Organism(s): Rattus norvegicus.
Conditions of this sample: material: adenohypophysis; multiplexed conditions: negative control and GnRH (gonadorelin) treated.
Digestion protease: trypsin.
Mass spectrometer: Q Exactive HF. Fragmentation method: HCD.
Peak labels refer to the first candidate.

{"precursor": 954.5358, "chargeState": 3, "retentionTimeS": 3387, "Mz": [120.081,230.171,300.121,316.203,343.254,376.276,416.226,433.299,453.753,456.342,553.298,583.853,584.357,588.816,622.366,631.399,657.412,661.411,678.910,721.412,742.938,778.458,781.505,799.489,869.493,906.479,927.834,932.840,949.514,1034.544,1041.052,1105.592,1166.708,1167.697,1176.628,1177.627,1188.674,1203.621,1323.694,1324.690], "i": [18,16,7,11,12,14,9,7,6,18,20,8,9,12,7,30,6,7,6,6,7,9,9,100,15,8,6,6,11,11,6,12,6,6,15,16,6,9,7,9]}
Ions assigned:
376.276,y1 +K[TMT6plex]
661.411,y4 +PTS
1166.708,y9
583.853,y9(2+)
721.412,y11(2+) +FQ
1041.052,y17(2+)
1203.621,y20(2+) +PID
343.254,b1 +[TMT6plex]-L
456.342,b2 +L
781.505,b5 +PID
120.081,immonium F
230.171,tag ion
584.357,y9(2+) M+1
Peptide candidates:
* [TMT6plex]-LLPIDGANDLFFQPPPLTPTSK[TMT6plex] plus a sodium ion in place of a proton (+21.982 Da), site not determined (tentative, 40%)